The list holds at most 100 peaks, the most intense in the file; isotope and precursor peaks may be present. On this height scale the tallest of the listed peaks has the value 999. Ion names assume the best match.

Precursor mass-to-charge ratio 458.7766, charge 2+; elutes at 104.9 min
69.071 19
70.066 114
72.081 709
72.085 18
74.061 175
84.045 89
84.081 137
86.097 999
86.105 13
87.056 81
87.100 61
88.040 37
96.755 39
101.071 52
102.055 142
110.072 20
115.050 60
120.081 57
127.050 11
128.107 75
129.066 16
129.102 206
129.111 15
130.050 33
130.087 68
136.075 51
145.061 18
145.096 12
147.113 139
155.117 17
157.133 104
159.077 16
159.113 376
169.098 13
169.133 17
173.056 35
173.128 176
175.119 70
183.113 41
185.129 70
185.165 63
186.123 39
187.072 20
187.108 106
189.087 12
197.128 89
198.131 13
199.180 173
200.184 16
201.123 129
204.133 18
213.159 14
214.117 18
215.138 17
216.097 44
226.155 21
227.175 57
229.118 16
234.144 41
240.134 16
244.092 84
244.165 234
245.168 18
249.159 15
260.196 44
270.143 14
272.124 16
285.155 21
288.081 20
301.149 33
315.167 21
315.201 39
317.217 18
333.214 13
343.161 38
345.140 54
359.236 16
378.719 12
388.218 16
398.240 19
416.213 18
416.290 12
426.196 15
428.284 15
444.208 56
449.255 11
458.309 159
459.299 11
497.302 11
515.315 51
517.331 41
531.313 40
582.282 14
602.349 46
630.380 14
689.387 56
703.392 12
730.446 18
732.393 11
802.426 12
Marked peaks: 147.113 [y1 +K], 234.144 [y2 +S], 333.214 [y3 +V], 517.331 [y5 +AL], 730.446 [y7 +NV], 187.108 [b2 +SV], 301.149 [b3 +N], 129.102 [y1-H2O], 130.087 [y1-NH3], 315.201 [y3-H2O], 428.284 [y4-H2O], 215.138 [y4-NH3²⁺], 169.098 [b2-H2O], 159.113 [a2], 157.133 [internal AL-CO], 185.129 [internal AL], 185.165 [internal LV-CO], 186.123 [internal VN-CO], 213.159 [internal LV], 214.117 [internal VN], 285.155 [internal NVA], 398.240 [internal NVAL], 72.081 [Imm-V], 84.081 [Imm-K-NH3], 86.097 [Imm-L/I], 87.056 [Imm-N], 87.100 [Imm-L/I M+1]
ID: SVNVALVSK [0.95]
Modifications: none
Monoisotopic mass: 915.5389 Da
Cleavages seen: 6 of 8
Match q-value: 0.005
Neutral mass: 915.539 Da
Order taken from the database: S1-V2, A5-L6
Probably mixed in: VTGGEVGATSSLAPK (3+, m/z 458.58): 201.123 [b2], 244.165 [y2], 315.167 [b4], 444.208 [b5], 515.315 [y5], 602.349 [y6]

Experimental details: The origin of the sample is Trichoplax sp. H2. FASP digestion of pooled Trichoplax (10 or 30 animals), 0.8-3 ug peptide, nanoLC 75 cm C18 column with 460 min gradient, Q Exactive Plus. Sample conditions: material: whole animals. Digestion was done with trypsin. Fragmentation type: HCD.